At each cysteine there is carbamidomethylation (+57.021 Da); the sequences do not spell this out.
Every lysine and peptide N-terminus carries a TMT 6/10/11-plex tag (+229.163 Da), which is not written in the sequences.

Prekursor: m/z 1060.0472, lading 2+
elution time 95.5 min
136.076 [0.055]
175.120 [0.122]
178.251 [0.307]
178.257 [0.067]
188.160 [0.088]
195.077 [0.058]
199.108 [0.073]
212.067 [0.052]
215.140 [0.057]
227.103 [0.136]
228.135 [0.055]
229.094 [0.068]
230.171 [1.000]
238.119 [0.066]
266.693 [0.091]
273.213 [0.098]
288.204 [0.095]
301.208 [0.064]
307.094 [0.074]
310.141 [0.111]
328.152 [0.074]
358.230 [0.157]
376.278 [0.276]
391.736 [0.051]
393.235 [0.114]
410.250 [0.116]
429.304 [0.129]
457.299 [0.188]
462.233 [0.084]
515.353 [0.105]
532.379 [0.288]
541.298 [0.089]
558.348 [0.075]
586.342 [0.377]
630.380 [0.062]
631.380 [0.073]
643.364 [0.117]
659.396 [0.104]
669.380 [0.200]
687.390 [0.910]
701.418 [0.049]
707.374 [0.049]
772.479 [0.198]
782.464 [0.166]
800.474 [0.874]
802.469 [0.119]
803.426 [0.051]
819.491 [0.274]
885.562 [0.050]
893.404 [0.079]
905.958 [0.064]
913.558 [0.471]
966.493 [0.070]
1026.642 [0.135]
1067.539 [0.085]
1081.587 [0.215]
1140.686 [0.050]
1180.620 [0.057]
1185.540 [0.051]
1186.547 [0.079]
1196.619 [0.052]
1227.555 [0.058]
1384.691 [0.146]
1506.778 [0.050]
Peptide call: YWQEYADISSAAEK
Probability: 90%
Error: +5.8 ppm; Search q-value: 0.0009; Protein: Carbamoyl phosphate synthase small chain (carA, B8FT11); Residues: 145-158; Taxon: Desulfitobacterium hafniense; Observed mass: 2118.080 Da
What each peak is: y1 +K = 376.28, b1 +Y = 393.24, b3 +WQ = 707.37, b7 = 1185.54, y3-H2O = 558.35, imm Y = 136.08, whole tag = 230.17

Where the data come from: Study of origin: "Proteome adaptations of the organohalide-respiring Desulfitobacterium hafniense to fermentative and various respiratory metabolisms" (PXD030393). The origin of the sample is Desulfitobacterium hafniense DCB-2. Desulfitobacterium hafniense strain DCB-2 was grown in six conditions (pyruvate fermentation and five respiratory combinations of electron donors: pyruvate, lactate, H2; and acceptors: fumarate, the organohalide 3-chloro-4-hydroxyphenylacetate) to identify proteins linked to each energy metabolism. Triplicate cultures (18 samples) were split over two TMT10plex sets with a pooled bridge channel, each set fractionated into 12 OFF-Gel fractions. The sample: strain: DCB-2; material: cells; extract: OFF-Gel peptide fraction; fraction: 01. Proteolysis was carried out with trypsin. Data were collected with HCD fragmentation on Orbitrap Fusion Lumos.